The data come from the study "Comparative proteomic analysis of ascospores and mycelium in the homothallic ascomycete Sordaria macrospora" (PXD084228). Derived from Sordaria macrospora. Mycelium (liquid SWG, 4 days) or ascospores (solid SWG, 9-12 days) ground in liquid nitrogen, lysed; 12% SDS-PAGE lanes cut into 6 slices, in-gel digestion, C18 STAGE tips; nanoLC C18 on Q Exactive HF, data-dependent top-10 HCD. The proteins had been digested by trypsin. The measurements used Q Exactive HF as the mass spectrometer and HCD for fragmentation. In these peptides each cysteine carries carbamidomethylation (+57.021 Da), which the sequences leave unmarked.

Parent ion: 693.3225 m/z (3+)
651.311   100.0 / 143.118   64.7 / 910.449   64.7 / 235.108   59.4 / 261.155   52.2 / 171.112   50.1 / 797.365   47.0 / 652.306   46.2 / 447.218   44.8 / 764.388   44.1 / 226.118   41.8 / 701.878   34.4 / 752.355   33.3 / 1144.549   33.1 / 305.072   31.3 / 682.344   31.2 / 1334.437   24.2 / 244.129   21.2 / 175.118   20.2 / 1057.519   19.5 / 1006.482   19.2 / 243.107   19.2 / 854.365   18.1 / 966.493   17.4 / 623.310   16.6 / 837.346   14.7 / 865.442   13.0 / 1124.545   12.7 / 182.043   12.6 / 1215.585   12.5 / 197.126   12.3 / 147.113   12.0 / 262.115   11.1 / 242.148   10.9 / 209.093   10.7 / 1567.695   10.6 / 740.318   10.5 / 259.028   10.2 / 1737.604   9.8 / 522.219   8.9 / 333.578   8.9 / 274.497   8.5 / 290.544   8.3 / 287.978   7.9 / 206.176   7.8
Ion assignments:
* 651.311 = y6
* 261.155 = y2
* 447.218 = y4
* 764.388 = y7
* 226.118 = b2-18
* 244.129 = b2
* 1006.482 = y9
* 854.365 = b7
* 837.346 = b7-17
* 147.113 = y1
* 740.318 = b6
* 522.219 = b4
What it could be:
  DKDYAFNFANQLGFGENK: very strong, 99%
PTMs: none | Precursor mass error: -4.1 ppm | Bond coverage: 10 of 17 | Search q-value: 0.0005 | Neutral mass: 2076.946 Da